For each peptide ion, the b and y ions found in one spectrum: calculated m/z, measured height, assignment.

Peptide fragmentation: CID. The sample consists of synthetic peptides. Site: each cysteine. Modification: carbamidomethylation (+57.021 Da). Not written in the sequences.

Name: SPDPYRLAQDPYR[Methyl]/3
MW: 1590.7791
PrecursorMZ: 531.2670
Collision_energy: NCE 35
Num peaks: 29
185.092 9 b2
189.135 3 y1
225.129 3 y3++
282.642 9 y4++
300.119 23 b3
346.672 2 y5++
352.198 2 y2
358.672 3 b6++
382.190 2 y6++
415.214 6 b7++
438.732 3 y7++
449.251 38 y3
450.732 16 b8++
514.762 17 b9++
516.783 7 y8++
560.235 1 b5
564.278 16 y4
572.275 27 b10++
598.315 10 y9++
646.841 100 y10++
692.336 14 y5
702.333 3 b12++
704.354 90 y11++
716.336 4 b6
752.881 3 y12++
763.373 2 y6
829.420 2 b7
876.457 1 y7
900.457 2 b8

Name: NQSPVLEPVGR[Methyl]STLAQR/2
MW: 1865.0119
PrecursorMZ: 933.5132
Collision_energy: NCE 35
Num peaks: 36
303.178 3 y2
330.141 5 b3
374.215 8 y3
451.762 5 y8++
487.299 6 y4
526.262 16 b5
549.823 100 y10++
588.346 14 y5
596.328 1 b11++
614.344 7 y11++
639.346 3 b6
670.886 9 y12++
675.378 31 y6
690.367 3 b13++
720.420 2 y13++
746.910 6 b14++
768.389 63 b7
768.946 16 y14++
812.462 35 y15++
845.495 11 y7
846.457 11 b16++
865.441 3 b8
876.492 13 y16++
902.517 37 y8
964.510 1 b9
1001.585 3 y9
1021.531 2 b10
1098.638 52 y10
1191.648 14 b11
1278.680 3 b12
1340.765 1 y12
1379.728 8 b13
1492.812 9 b14
1536.886 5 y14
1563.849 10 b15
1691.907 44 b16

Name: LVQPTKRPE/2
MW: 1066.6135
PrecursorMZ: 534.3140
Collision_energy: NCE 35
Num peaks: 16
213.160 11 b2
245.113 2 y2
341.218 12 b3
364.208 5 y6++
401.214 5 y3
412.261 2 b7++
428.238 12 y7++
438.271 2 b4
460.787 6 b8++
477.772 15 y8++
529.309 5 y4
630.357 4 y5
667.414 4 b6
727.410 100 y6
823.515 8 b7
855.468 12 y7

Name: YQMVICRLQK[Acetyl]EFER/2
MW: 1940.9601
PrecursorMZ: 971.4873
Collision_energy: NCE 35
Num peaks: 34
292.129 22 b2
304.162 4 y2
423.170 21 b3
451.230 47 y3
476.231 5 b7++
496.264 4 y7++
522.238 11 b4
574.315 5 y8++
580.273 21 y4
635.322 6 b5
654.330 9 y9++
681.855 7 b10++
710.872 9 y10++
746.376 6 b11++
750.378 33 y5
760.406 12 y11++
795.353 4 b6
819.910 2 b12++
825.926 27 y12++
878.437 38 y6
884.431 11 b13++
889.956 17 y13++
951.454 39 b7
991.521 58 y7
1064.538 26 b8
1147.622 4 y8
1192.597 62 b9
1307.652 5 y9
1362.702 43 b10
1420.737 4 y10
1491.745 89 b11
1638.813 19 b12
1650.845 6 y12
1767.856 100 b13

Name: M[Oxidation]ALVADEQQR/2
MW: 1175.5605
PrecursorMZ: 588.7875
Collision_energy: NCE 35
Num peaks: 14
219.080 21 b2
303.178 4 y2
332.164 43 b3
431.236 41 y3
479.751 2 y8++
502.269 12 b5
560.279 8 y4
617.296 4 b6
675.306 28 y5
746.343 100 y6
845.411 78 y7
874.398 2 b8
958.495 17 y8
1002.456 3 b9

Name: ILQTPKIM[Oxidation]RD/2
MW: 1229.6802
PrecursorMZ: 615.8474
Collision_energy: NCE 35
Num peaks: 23
227.175 10 b2
290.146 7 y2
339.684 12 y5++
341.218 5 b6++
355.234 16 b3
388.210 7 y6++
397.760 3 b7++
437.181 9 y3
438.734 16 y7++
456.282 21 b4
471.278 5 b8++
502.763 38 y8++
549.329 78 b9++
550.265 60 y4
553.334 7 b5
559.305 64 y9++
678.360 3 y5
681.429 2 b6
775.413 100 y6
794.513 5 b7
876.461 53 y7
941.549 9 b8
1004.519 24 y8

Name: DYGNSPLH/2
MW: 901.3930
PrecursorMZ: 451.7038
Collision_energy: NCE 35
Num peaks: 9
156.077 6 y1
269.161 3 y2
279.098 46 b2
336.119 7 b3
366.214 12 y3
394.190 8 y7++
537.194 7 b5
567.289 9 y5
624.310 100 y6

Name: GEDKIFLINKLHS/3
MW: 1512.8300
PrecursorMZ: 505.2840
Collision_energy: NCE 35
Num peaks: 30
187.071 8 b2
242.648 2 y4++
243.109 12 y2
272.142 6 b5++
299.669 7 y5++
302.098 3 b3
345.676 3 b6++
356.193 30 y3
402.219 15 b7++
412.753 10 y7++
430.193 7 b4
458.761 9 b8++
484.288 25 y4
486.287 41 y8++
515.782 5 b9++
543.277 42 b5
579.830 25 b10++
598.331 100 y5
606.877 15 y10++
636.372 25 b11++
664.390 40 y11++
690.346 44 b6
704.901 36 b12++
711.415 33 y6
728.912 3 y12++
803.430 86 b7
824.499 10 y7
916.514 10 b8
971.567 3 y8
1030.557 2 b9

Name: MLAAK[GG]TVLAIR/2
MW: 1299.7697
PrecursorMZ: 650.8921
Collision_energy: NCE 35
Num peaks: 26
245.132 13 b2
286.200 1 y5++
288.203 23 y2
315.176 2 b5++
316.169 22 b3
359.240 66 y3
387.206 9 b4
415.234 2 b7++
457.793 23 y7++
472.324 60 y4
493.311 29 y8++
528.830 87 y9++
563.836 3 b10++
571.393 30 y5
585.372 23 y10++
629.344 46 b5
672.440 100 y6
730.392 11 b6
829.460 22 b7
914.578 41 y7
942.544 42 b8
985.615 38 y8
1013.581 16 b9
1056.652 39 y9
1126.665 44 b10
1169.736 2 y10